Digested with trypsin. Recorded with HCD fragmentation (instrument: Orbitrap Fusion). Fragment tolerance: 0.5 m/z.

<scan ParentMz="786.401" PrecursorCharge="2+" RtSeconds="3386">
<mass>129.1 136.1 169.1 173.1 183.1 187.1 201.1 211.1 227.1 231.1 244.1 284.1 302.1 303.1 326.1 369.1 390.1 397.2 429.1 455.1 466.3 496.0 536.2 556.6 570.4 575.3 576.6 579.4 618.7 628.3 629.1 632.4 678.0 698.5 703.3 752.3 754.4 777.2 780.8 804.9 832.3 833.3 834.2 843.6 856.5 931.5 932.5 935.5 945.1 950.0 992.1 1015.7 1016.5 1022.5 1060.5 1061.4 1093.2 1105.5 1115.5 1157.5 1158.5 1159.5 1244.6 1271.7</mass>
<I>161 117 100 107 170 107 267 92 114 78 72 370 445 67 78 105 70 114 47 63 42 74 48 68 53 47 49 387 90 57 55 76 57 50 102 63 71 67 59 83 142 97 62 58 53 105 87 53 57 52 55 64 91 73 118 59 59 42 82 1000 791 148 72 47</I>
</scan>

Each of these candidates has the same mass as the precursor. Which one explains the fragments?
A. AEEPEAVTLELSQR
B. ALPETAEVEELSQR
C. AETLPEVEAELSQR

Candidate C. Count of matched b and y ions: 7 for A, 4 for B and 11 for C.

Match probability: 99%
Interpreted peaks: a2 173.1, b2-H2O 183.1, b2 201.1, b3-H2O 284.1, b3 302.1, y2 303.1, y3 390.1, b4-H2O 397.2, y8++ 466.3, y10++ 579.4, y5 632.4, y6 703.3, y7 832.3, y7 13C 833.3, y8 931.5, y9 1060.5, y9 13C 1061.4, y10 1157.5, y10 13C 1158.5